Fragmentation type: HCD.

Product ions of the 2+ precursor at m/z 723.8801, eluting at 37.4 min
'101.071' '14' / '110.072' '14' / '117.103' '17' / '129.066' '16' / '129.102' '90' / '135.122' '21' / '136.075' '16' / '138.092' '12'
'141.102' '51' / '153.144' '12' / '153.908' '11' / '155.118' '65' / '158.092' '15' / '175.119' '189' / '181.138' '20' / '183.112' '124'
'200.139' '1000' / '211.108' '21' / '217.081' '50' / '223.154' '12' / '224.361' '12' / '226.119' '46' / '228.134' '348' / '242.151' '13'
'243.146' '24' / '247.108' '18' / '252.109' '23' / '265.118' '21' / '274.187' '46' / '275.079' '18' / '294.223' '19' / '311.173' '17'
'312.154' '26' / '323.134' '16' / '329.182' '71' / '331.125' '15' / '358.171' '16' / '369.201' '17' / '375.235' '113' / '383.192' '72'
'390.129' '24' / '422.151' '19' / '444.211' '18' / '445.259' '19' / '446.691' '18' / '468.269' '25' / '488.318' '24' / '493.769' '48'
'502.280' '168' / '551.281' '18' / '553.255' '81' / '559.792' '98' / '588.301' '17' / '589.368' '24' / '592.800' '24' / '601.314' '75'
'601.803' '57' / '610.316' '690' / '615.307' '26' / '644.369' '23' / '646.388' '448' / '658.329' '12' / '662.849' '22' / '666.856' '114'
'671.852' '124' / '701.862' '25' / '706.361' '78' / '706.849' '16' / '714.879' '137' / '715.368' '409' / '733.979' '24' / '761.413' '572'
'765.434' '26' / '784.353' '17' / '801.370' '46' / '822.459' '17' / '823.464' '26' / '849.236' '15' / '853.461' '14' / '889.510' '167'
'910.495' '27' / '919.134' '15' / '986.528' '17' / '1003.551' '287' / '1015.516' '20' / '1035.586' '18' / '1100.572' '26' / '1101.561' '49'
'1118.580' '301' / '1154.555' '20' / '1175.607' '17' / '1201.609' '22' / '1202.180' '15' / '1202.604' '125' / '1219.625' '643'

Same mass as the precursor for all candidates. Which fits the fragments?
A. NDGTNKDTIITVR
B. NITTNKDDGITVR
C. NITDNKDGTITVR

Best fit: C
Totals of matched b and y ions: 5 for A, 11 for B and 20 for C.

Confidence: 0.99
Fragment matches: y1 +R at 175.119 | y2 +V at 274.187 | y3 +T at 375.235 | y4 +I at 488.318 | y5 +T at 589.368 | y6 +G at 646.388 | y7 +D at 761.413 | y8 +K at 889.510 | y8++ at 445.259 | y9 +N at 1003.551 | y9++ at 502.280 | y10 +D at 1118.580 | y10++ at 559.792 | y11 +T at 1219.625 | y11++ at 610.316 | y12++ +I at 666.856 | b2 +NI at 228.134 | b3 +T at 329.182 | b4 +D at 444.211 | b7 +NKD at 801.370 | y1-NH3 at 158.092 | y9-NH3 at 986.528 | y9-NH3++ at 493.769 | y10-H2O at 1100.572 | y10-NH3 at 1101.561 | y10-NH3++ at 551.281 | y11-H2O at 1201.609 | y11-NH3 at 1202.604 | y11-H2O++ at 601.314 | y11-NH3++ at 601.803 | b2-NH3 at 211.108 | b3-H2O at 311.173 | b3-NH3 at 312.154 | b7-NH3 at 784.353 | a2 at 200.139 | precursor-H2O++ at 714.879 | precursor-NH3++ at 715.368 | internal TD at 217.081 | internal NK at 243.146 | internal TDN at 331.125 | internal DNK at 358.171